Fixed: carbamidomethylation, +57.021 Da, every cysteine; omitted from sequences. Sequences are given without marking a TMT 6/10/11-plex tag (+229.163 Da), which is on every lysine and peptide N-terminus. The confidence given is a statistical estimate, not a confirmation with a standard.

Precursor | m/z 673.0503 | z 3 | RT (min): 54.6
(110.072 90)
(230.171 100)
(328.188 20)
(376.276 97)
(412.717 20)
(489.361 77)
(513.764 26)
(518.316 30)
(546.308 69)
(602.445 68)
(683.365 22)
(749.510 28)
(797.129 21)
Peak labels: 376.276 is y1 +K, 489.361 is y2 +L, 602.445 is y3 +I, 749.510 is y4 +F, 546.308 is b4, 683.365 is b5 +H, 513.764 is b9²⁺, 518.316 is a4, 110.072 is imm(H), 230.171 is intact tag
Match: TGGTHTGQGLEFILK (almost certain)
Modifications: only the fixed ones | Mass error: -5.9 ppm | Matched intensity: 91% | Backbone bonds with an ion: 7 of 14 | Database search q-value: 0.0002 | Protein: Collagen alpha-6(VI) chain isoform X1 (LOC100535278, A0AC58H351) | Protein positions: 114-128 | Measured neutral mass: 2016.129 Da

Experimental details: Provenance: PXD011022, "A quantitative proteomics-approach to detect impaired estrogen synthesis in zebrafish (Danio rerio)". Source organism: Danio rerio. Conditions of this sample: material: liver; time: 21 days exposure. Proteolytic enzyme: trypsin. Analysis was carried out on Q Exactive.